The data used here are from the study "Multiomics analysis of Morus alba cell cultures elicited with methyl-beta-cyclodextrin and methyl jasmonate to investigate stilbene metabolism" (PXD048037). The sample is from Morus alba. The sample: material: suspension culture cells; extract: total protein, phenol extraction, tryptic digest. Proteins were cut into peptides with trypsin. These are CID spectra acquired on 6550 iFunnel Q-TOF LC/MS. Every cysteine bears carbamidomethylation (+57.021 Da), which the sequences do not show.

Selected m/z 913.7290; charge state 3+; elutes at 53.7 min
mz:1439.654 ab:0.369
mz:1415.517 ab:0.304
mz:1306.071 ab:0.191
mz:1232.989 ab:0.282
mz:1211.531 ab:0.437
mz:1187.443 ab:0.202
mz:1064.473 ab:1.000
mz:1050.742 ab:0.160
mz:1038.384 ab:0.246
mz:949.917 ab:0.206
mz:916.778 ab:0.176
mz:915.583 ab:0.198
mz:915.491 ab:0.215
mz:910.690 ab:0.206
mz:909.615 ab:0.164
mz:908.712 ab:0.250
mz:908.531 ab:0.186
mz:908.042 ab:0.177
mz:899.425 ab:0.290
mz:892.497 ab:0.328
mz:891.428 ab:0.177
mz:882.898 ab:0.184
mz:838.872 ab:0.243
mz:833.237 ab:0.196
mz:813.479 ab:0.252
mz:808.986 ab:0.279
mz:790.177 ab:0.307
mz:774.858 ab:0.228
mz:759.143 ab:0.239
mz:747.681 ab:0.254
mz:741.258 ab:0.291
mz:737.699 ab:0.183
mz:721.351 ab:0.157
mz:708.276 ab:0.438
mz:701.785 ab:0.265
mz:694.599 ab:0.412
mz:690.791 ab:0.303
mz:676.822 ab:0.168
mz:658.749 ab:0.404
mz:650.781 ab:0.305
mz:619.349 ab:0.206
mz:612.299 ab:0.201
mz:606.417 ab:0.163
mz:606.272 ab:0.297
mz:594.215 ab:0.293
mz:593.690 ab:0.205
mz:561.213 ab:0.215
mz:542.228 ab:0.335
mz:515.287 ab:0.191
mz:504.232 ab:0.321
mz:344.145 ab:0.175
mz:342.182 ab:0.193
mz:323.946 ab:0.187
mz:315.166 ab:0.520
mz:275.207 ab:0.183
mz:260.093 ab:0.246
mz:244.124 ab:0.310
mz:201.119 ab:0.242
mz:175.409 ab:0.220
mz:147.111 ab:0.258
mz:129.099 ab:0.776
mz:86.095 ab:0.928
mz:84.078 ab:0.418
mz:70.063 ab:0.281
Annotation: 70.063 [imm P], 86.095 [imm L/I], 147.111 [y1], 275.207 [y2], 315.166 [b3], 344.145 [internal-DDI], 504.232 [y8++], 515.287 [y4-H2O], 594.215 [b11++], 606.272 [y10++], 612.299 [b6], 708.276 [b13++], 882.898 [y15-H2O++], 908.042 [precursor-NH3+++], 1064.473 [y9], 1187.443 [b11], 1211.531 [y10], 1232.989 [b22++], 1415.517 [b13], 1439.654 [y12]
Best hit: KDAPAEDDDDDIDLFGDETEEEKK, probability 0.90
Modified residues: none | Elemental formula: C113H171N27O52 | Precursor error: +3.1 ppm | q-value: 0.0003 | Source protein: Elongation factor 1-beta 1 (L484_022530, W9R533) | Position in protein: 90-113